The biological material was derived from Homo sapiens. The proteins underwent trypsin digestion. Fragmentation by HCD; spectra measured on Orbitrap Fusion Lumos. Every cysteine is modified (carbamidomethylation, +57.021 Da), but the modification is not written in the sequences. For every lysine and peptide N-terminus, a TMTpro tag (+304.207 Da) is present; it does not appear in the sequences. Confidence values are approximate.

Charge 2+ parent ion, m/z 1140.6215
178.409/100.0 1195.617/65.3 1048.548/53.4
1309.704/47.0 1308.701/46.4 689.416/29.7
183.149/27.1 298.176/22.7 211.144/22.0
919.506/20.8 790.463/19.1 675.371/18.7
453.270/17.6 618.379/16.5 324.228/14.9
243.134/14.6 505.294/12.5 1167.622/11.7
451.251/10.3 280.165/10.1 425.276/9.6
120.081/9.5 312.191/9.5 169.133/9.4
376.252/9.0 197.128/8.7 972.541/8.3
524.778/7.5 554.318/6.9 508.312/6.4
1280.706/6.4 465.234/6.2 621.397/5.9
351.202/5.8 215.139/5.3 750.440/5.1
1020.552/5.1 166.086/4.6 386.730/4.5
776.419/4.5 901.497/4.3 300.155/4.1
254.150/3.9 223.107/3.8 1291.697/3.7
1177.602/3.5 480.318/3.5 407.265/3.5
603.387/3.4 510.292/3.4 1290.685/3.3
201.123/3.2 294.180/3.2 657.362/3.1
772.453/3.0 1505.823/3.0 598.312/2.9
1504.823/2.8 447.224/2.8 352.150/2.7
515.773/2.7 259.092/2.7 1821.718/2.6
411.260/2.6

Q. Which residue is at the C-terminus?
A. It is phenylalanine (F).

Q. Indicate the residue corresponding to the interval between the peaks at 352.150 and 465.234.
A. A gap of 113.084 fits leucine or isoleucine (L/I), residue mass 113.084.

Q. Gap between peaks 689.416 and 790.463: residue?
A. That is a gap of 101.047, so it matches threonine (T) (residue mass 101.048).

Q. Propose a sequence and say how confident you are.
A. AELATEEFLPVTPILEGF
Match confidence: 99%

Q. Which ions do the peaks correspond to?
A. [(120.081, "imm. F"), (166.086, "y1"), (169.133, "int PV-CO"), (183.149, "int LP-CO"), (197.128, "int PV"), (201.123, "int VT"), (211.144, "int LP"), (215.139, "int EL-CO"), (223.107, "y2"), (243.134, "int EL"), (259.092, "int EE"), (280.165, "int PVT-H2O"), (294.180, "int TPI-H2O"), (298.176, "int PVT"), (300.155, "int LEG"), (312.191, "int TPI"), (324.228, "int PIL"), (352.150, "y3"), (376.252, "b1"), (411.260, "int LPVT"), (425.276, "int TPIL"), (447.224, "y4-H2O"), (453.270, "int PILE"), (465.234, "y4"), (505.294, "b2"), (508.312, "int PVTPI"), (510.292, "int PILEG"), (618.379, "b3"), (621.397, "int PVTPIL"), (657.362, "y6-H2O"), (675.371, "y6"), (689.416, "b4"), (772.453, "b5-H2O"), (776.419, "y7"), (790.463, "b5"), (901.497, "b6-H2O"), (919.506, "b6"), (972.541, "y9"), (1020.552, "a7"), (1048.548, "b7"), (1167.622, "a8"), (1177.602, "b8-H2O"), (1195.617, "b8"), (1280.706, "a9"), (1290.685, "b9-H2O"), (1291.697, "b9-H2O isotope"), (1308.701, "b9"), (1309.704, "b9 isotope"), (1504.823, "b11"), (1505.823, "b11 isotope")]

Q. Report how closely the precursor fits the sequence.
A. The mass error is +1.0 ppm, as the calculated m/z is 1140.6204.

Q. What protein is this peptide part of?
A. 26S proteasome non-ATPase regulatory subunit 2 (PSMD2, Q13200), residues 880 to 897.

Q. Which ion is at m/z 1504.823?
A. The ion observed at m/z 1504.823 is b11. It represents the first 11 residues (AELATEEFLPV), charge 1+.